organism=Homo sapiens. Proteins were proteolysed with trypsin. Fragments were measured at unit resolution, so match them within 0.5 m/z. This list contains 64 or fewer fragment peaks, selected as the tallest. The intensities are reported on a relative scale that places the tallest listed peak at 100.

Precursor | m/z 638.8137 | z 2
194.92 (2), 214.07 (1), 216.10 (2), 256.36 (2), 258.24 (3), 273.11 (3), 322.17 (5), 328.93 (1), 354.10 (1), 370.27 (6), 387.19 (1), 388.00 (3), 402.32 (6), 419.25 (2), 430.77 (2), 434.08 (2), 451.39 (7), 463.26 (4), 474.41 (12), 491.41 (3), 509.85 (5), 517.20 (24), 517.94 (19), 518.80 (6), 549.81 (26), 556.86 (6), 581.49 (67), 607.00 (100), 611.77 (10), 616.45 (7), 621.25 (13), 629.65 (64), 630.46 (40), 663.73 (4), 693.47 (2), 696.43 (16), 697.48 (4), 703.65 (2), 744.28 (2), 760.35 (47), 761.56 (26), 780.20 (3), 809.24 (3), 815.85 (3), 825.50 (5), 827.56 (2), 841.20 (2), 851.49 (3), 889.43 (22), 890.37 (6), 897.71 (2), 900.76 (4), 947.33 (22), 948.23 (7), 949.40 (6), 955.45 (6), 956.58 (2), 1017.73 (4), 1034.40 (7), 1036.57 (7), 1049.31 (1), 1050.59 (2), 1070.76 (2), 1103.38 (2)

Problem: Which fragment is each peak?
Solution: 322.17: y2; 370.27: b4-H2O; 434.08: y3-NH3; 517.20: b5; 581.49: y10 2+; 629.65: parent-H2O 2+; 760.35: y6; 889.43: y7; 890.37: y7 M+1; 955.45: b9; 956.58: b9 M+1

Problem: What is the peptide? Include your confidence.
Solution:
1. DGSKEPIVEM[Oxidation]R (confidence 0.99)

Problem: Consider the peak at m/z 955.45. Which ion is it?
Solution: m/z 955.45 is b9: the first 9 residues (DGSKEPIVE), charge 1+.